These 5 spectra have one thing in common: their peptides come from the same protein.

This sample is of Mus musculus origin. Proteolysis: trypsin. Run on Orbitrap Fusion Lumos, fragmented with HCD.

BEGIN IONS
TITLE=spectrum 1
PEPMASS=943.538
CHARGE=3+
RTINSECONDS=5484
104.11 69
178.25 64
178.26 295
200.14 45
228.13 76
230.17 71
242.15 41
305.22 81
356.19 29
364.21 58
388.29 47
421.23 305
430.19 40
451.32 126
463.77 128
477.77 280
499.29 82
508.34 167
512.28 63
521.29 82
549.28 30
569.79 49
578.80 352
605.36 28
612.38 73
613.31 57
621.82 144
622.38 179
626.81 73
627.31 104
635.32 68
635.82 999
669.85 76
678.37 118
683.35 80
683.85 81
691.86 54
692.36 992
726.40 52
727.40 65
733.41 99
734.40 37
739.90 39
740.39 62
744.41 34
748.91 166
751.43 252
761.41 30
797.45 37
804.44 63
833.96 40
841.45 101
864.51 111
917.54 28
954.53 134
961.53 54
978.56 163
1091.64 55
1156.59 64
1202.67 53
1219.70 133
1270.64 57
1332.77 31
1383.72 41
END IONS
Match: [TMTpro]-GHLDNISN[Deamidated]NLLIGAINIENGK[TMTpro] [strong]
Annotated peaks:
ion	m/z
internal NI-CO	200.14
internal NI	228.13
internal IGA	242.15
whole tag	305.22
internal GAIN	356.19
b4 2+	364.21
b5 2+	421.23
internal DNIS	430.19
y1	451.32
b6 2+	477.77
b2	499.29
y2	508.34
b7-H2O 2+	512.28
b7 2+	521.29
b8-H2O 2+	569.79
b8 2+	578.80
y3-NH3	605.36
b3	612.38
y3	622.38
b9-H2O 2+	626.81
b9-NH3 2+	627.31
b9 2+	635.82
b10-H2O 2+	683.35
b10-NH3 2+	683.85
b10 2+	692.36
b4	727.40
y4-H2O	733.41
y4-NH3	734.40
b11-H2O 2+	739.90
b11-NH3 2+	740.39
b11 2+	748.91
y4	751.43
b13 2+	833.96
b5	841.45
y5	864.51
b6	954.53
y6-NH3	961.53
y6	978.56
y7	1091.64
b8	1156.59
y9-NH3	1202.67
y9	1219.70
b9	1270.64
y10	1332.77
b10	1383.72

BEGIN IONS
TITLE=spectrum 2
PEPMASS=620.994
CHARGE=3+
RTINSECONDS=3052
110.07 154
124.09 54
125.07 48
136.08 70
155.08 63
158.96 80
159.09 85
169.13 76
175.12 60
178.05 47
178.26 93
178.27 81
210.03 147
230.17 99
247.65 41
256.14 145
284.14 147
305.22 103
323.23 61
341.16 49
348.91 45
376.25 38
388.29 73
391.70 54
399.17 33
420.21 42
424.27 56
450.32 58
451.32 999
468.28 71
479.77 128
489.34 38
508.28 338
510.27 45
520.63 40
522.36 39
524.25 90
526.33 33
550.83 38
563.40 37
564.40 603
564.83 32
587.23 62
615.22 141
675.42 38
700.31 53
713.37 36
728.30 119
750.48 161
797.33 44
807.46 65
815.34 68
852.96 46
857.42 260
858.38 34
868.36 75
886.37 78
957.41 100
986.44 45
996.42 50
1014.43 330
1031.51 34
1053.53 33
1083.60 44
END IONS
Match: C[Carbamidomethyl]TTDHISAAGPWLK[TMTpro] [very strong]
Annotated peaks:
ion	m/z
imm H	110.07
internal GP	155.08
imm W	159.09
internal PW-CO	256.14
internal PW	284.14
whole tag	305.22
internal GPW	341.16
b7-H2O 2+	399.17
y4 2+	424.27
y1	451.32
y2	564.40
a5	587.23
b5	615.22
a6	700.31
b6	728.30
y3	750.48
b7-H2O	797.33
b7	815.34
a8	858.38
b8-H2O	868.36
b8	886.37
b9	957.41
a10	986.44
b10-H2O	996.42
b10	1014.43

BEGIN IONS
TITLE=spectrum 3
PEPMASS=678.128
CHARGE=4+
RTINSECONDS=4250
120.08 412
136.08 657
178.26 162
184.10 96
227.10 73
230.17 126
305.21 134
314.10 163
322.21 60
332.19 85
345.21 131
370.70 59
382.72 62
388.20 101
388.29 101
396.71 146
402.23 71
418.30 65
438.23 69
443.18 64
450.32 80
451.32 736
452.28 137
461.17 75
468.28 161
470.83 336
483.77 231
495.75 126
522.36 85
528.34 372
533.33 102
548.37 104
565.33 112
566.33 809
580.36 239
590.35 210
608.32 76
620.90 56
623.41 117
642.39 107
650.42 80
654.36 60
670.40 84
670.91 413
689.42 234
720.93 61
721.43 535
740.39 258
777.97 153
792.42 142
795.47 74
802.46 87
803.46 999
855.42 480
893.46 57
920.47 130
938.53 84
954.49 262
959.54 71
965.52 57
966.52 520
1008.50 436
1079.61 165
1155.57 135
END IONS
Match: [TMTpro]-FNPETDFLTGK[Succinyl]DGK[TMTpro]K[TMTpro] [strong]
Annotated peaks:
ion	m/z
imm F	120.08
whole tag	305.21
internal PETD	443.18
y1	451.32
b1	452.28
y3 2+	470.83
y4 2+	528.34
b2	566.33
y5 2+	642.39
y6 2+	670.91
y7 2+	721.43
y8 2+	777.97
b4	792.42
b5	893.46
y11 2+	959.54
b6	1008.50
b7	1155.57

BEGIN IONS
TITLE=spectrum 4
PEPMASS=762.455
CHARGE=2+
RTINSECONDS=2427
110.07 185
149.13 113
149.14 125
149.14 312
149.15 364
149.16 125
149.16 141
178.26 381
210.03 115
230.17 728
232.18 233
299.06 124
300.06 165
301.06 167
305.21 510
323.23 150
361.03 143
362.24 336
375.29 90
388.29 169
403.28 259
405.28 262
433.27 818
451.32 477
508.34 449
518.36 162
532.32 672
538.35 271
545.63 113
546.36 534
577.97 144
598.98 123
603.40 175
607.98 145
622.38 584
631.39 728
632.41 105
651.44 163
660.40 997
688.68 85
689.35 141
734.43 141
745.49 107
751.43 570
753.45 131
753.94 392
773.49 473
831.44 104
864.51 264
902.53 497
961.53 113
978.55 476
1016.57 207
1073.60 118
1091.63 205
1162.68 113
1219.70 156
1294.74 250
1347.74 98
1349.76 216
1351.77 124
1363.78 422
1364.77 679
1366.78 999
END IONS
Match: [TMTpro]-GAINIENGK[TMTpro] [very strong]
Annotated peaks:
ion	m/z
whole tag	305.21
b1	362.24
a2	405.28
b2	433.27
y1	451.32
y2	508.34
a3	518.36
b3	546.36
y3	622.38
a4	632.41
b4	660.40
a5	745.49
y4	751.43
p-H2O 2+	753.45
p-NH3 2+	753.94
b5	773.49
y5	864.51
b6	902.53
y6-NH3	961.53
y6	978.55
b7	1016.57
b8	1073.60
y7	1091.63
y8	1162.68

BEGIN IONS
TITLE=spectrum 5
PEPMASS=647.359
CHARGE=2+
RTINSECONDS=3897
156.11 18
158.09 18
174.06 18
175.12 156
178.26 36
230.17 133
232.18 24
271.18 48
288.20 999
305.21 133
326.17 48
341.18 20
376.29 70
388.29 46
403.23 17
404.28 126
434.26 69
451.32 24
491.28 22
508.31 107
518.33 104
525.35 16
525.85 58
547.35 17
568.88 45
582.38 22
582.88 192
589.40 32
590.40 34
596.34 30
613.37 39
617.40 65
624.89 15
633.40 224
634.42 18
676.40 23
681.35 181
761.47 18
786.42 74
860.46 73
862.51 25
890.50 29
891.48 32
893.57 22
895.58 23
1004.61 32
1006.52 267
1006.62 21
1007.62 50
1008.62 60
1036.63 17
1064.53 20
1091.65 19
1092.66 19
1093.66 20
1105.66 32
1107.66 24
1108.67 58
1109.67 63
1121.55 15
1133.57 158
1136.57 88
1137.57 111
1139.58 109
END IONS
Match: [TMTpro]-EGW[Trp->Kynurenin]PLDIR [strong]
Annotated peaks:
ion	m/z
y1-NH3	158.09
y1	175.12
y2-NH3	271.18
y2	288.20
whole tag	305.21
internal PLD	326.17
y3	403.23
b1	434.26
b2	491.28
y5-NH3	596.34
y5	613.37
b3	681.35
y6-NH3	786.42
y7	860.46
b5	891.48
b6	1006.52

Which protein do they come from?
Aconitate hydratase, mitochondrial (Aco2, Q99KI0).

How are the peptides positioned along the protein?
EGWPLDIR (371-378), FNPETDFLTGKDGKK (507-521), CTTDHISAAGPWLK (592-605), GHLDNISNNLLIGAINIENGK (608-628), GAINIENGK (620-628).

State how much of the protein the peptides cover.
They cover 58 of 780 residues (7%).